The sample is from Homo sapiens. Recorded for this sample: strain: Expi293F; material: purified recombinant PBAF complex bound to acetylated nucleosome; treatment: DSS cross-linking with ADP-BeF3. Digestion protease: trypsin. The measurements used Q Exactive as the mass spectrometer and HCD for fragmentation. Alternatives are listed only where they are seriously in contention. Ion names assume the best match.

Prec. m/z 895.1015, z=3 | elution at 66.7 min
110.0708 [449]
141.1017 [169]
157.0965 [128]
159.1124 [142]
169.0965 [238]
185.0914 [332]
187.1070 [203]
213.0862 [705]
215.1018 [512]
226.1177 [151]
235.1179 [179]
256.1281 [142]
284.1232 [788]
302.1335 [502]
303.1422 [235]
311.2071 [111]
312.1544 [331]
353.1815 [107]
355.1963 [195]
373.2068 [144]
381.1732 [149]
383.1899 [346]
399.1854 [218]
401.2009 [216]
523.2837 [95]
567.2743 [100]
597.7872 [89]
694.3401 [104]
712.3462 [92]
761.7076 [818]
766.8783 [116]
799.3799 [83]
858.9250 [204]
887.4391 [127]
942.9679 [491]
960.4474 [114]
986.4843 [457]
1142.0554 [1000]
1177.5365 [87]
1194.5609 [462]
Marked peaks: y2 303.1422, y9 960.4474, y11 1194.5609, y11++ 597.7872, y15++ 766.8783, y17++ 858.9250, y19++ 942.9679, y20++ 986.4843, y23++ 1142.0554, b2 215.1018, b3 302.1335, b4 401.2009, b7 712.3462, b8 799.3799, y11-NH3 1177.5365, b3-H2O 284.1232, b4-H2O 383.1899, b7-H2O 694.3401, a2 187.1070, a4 373.2068, internal PA-CO 141.1017, internal SP-CO 157.0965, internal PA 169.0965, internal SP 185.0914, internal PD 213.0862, internal PAG 226.1177, internal PH 235.1179, internal SPA 256.1281, internal VPD 312.1544, internal SPAP 353.1815, internal VSPA 355.1963, internal DSVP 399.1854, internal PSPAGI 523.2837, internal PDVSPA 567.2743, imm. H 110.0708
Likeliest peptide: VDSVPDVSPAPSPAGIPHGSQTIGNHF
Confidence in the match: high, 90%
Other possibilities: -
PTMs: none
Formula: C118H179N33O39
Calculated monoisotopic mass: 2682.3038 Da
Precursor mass error: -7.9 ppm
Intensity explained: 88%
Protein: AT-rich interactive domain-containing protein 2 (ARID2, Q68CP9)
Residues: 624-650
Neutral mass: 2682.283 Da
Residues the ladder does not order: V1-D2, P5-V7, P9-A10, P11-S12, P13-I16, P17-H18, G19-N25, H26-F27